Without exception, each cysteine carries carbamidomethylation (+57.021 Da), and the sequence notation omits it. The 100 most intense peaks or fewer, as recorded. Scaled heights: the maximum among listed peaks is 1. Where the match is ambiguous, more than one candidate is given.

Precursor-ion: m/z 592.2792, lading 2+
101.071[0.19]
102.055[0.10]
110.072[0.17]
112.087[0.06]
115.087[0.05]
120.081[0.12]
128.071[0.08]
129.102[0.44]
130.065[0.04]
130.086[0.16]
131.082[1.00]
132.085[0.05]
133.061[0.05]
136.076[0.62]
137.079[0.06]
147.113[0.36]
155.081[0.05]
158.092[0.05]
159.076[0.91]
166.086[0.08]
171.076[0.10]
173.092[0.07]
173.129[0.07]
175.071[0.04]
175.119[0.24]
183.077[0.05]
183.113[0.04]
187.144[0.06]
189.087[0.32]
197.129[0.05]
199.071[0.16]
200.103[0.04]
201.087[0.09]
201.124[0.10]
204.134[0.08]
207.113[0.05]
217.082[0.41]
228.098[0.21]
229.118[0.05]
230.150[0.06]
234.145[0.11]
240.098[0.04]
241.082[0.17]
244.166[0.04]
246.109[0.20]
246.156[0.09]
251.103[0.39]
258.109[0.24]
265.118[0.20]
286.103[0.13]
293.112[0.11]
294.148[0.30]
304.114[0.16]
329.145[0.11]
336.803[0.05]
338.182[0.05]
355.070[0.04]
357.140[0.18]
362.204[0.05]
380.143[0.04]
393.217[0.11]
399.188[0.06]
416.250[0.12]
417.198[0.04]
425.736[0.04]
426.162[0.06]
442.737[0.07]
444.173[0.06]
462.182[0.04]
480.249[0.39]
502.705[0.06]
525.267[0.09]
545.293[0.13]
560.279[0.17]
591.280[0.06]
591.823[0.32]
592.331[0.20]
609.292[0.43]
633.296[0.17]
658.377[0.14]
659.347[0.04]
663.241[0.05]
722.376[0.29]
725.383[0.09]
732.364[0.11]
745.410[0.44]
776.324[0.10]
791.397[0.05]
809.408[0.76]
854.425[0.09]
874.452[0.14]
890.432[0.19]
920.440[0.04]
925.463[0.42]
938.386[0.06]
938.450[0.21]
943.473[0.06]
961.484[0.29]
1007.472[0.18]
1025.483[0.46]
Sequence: SASESLESVM[+15.9949]K - almost certain, 99%
Formula: C47H82N12O21S; Theoretical neutral mass: 1182.5438 Da; Precursor error: +0.0 ppm; Explained intensity: 53%; Cleavages seen: 9 of 10
Fragment matches: y1 at 147.11 | y2 at 294.15 | y3 at 393.22 | y4 at 480.25 | y5 at 609.29 | y6 at 722.38 | y7 at 809.41 | y8 at 938.45 | y9 at 1025.48 | b2 at 159.08 | b3 at 246.11 | b5 at 462.18 | y1-H2O at 129.10 | y1-NH3 at 130.09 | y2-CH4SO at 230.15 | y4-CH4SO at 416.25 | y5-CH4SO at 545.29 | y6-CH4SO at 658.38 | y7-CH4SO at 745.41 | y7-H2O at 791.40 | y8-CH4SO at 874.45 | y8-H2O at 920.44 | y9-CH4SO at 961.48 | y9-H2O at 1007.47 | b3-H2O at 228.10 | b4-H2O at 357.14 | b5-H2O at 444.17 | a2 at 131.08 | parent-CH4SO 2+ at 560.28 | int SES-H2O at 286.10 | int SES at 304.11 | int SESL at 417.20 | immonium E at 102.06 | a2 iso1 at 132.09

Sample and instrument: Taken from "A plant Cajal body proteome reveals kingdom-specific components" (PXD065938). The sample is from Nicotiana benthamiana. Proteolysis: trypsin. Peaks come from MaxQuant's processed lists, in which most multiply charged fragments are given as 1+.